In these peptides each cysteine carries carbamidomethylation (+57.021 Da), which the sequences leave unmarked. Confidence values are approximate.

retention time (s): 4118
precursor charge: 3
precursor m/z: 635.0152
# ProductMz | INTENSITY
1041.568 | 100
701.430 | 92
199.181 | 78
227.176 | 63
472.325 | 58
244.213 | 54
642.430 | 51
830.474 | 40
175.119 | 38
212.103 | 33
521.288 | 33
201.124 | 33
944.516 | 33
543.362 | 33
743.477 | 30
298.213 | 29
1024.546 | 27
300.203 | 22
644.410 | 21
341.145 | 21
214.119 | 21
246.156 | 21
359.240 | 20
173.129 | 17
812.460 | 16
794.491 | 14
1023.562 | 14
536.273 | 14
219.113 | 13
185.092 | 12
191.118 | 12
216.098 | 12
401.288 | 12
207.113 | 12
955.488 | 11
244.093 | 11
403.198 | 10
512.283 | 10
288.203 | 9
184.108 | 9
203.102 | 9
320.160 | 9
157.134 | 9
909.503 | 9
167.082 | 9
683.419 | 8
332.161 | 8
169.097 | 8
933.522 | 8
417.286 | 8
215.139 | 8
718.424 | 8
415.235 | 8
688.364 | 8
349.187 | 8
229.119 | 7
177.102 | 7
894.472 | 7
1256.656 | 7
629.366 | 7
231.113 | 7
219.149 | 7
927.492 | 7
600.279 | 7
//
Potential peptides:
1. ILAFTTSQPNEGTAALIR | near certain
Modified residues: none
Monoisotopic mass: 1902.0211 Da
Matched intensity: 65%
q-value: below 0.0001
Protein match: Protein transport protein Sec24, putative (EHI_048310, A0A8U0WPL7)
Location: 408-425
Residues the ladder does not order: F4-T6, S7-Q8
Ions assigned: 175.119 y1 | 184.108 internal PN-CO | 185.092 internal TT-H2O | 191.118 internal AF-CO | 199.181 a2 | 203.102 internal TT | 212.103 internal PN | 216.098 internal SQ | 219.113 internal AF | 227.176 b2 | 244.093 internal NE | 288.203 y2 | 298.213 b3 | 320.160 internal AFT | 341.145 internal PNE | 401.288 y3 | 472.325 y4 | 512.283 y10-H2O^2 | 521.288 y10^2 | 543.362 y5 | 629.366 b6-H2O | 644.410 y6 | 683.419 y7-H2O | 701.430 y7 | 812.460 y8-H2O | 830.474 y8 | 927.492 y9-NH3 | 944.516 y9 | 1023.562 y10-H2O | 1024.546 y10-NH3 | 1041.568 y10 | 1256.656 y12

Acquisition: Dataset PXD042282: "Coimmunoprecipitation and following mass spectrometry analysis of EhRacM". Sample source (organism): Entamoeba histolytica HM-1:IMSS. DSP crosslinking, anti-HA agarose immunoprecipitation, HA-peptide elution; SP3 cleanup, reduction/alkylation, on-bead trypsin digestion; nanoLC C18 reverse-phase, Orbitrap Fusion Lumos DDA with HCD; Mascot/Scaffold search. The sample: strain: HM-1:IMSS; material: trophozoites; genotype: HA-EhRacM overexpression; treatment: DSP crosslinking; medium: BIS medium; extract: anti-HA co-immunoprecipitation eluate. Protease for the digest: trypsin. Instrument for these spectra: Orbitrap Fusion Lumos.